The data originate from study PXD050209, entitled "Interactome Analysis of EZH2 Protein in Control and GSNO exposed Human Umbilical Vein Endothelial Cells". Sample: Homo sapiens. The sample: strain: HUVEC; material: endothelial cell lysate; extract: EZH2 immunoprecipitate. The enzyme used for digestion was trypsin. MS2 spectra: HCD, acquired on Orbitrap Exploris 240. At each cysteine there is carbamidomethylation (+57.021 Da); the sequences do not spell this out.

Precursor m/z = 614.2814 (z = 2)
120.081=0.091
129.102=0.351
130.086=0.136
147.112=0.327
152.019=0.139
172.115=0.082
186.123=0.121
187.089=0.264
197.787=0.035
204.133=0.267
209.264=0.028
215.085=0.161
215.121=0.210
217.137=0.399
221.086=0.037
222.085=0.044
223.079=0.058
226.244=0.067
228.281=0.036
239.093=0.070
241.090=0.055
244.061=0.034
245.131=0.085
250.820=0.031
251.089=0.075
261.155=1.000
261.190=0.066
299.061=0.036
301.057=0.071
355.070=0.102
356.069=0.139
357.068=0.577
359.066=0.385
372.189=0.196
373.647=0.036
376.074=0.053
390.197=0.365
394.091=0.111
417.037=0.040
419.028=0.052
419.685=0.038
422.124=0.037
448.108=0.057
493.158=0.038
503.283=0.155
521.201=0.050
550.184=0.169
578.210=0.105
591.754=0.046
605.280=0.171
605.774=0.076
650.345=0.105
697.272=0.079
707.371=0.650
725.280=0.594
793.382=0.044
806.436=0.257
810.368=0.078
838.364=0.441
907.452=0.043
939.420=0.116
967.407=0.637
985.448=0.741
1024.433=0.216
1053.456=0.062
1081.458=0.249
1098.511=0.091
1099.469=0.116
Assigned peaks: none made
Candidate peptides: unassigned
Neutral mass: 1226.548 Da